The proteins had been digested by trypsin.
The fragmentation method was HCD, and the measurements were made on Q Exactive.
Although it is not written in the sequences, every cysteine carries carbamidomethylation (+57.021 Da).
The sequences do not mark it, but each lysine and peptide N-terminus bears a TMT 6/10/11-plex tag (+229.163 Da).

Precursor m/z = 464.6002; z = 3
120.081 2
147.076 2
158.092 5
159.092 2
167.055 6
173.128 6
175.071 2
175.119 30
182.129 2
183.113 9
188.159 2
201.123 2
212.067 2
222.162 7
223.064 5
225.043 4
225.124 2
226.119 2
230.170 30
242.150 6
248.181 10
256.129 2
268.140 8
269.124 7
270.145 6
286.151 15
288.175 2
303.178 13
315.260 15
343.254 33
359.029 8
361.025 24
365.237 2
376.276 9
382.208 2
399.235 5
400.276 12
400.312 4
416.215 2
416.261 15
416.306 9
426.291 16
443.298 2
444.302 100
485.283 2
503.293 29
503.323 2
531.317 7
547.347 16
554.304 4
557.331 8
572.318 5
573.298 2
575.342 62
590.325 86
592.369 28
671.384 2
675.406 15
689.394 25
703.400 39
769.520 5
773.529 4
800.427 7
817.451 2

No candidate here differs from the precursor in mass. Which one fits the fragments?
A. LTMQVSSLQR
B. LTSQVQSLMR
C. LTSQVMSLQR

Choice A (LTMQVSSLQR). Matched b and y fragment ions: 11 for A, 3 for B and 6 for C.

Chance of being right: 0.99
Ions assigned:
  147.076 int SS-CO
  158.092 y_1-NH3
  173.128 int SL-CO
  175.071 int SS
  175.119 y_1
  183.113 int SL-H2O
  201.123 int SL
  230.170 whole tag
  242.150 int LQ
  286.151 y_2-NH3
  303.178 y_2
  315.260 a_1
  343.254 b_1
  399.235 y_3-NH3
  416.215 int SSLQ
  416.261 y_3
  416.306 a_2
  426.291 b_2-H2O
  444.302 b_2
  485.283 y_4-H2O
  503.293 y_4
  547.347 a_3
  557.331 b_3-H2O
  572.318 y_5-H2O
  573.298 y_5-NH3
  575.342 b_3
  590.325 y_5
  671.384 y_6-H2O
  675.406 a_4
  689.394 y_6
  703.400 b_4
  800.427 y_7-NH3
  817.451 y_7